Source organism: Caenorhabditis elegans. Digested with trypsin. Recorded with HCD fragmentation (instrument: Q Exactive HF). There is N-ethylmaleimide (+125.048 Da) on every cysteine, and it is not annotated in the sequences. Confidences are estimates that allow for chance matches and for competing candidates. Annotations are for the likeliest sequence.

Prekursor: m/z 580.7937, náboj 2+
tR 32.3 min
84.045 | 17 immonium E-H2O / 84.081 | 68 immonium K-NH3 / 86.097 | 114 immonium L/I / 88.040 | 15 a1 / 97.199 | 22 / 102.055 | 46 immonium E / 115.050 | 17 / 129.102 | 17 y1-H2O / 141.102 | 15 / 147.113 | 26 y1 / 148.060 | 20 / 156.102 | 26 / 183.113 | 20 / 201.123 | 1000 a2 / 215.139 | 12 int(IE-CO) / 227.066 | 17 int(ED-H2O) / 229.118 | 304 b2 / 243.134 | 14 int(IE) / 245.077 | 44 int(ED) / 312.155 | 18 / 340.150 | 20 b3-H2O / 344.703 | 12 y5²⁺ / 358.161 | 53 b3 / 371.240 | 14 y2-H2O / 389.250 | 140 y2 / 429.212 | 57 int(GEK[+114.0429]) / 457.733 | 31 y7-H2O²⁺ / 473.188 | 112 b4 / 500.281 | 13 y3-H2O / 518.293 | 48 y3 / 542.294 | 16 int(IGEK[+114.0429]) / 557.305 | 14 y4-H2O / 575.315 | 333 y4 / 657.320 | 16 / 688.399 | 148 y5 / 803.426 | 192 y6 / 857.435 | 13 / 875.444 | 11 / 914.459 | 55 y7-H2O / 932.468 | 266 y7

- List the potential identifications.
  DIEDIGEK[+114.0429]K (99%)

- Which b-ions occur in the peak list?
  b2, b3 and b4.

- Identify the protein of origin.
  Kinesin like protein (klp-17, Q9NL51), residues 87 to 95 (other genes whose proteins hold it: 1).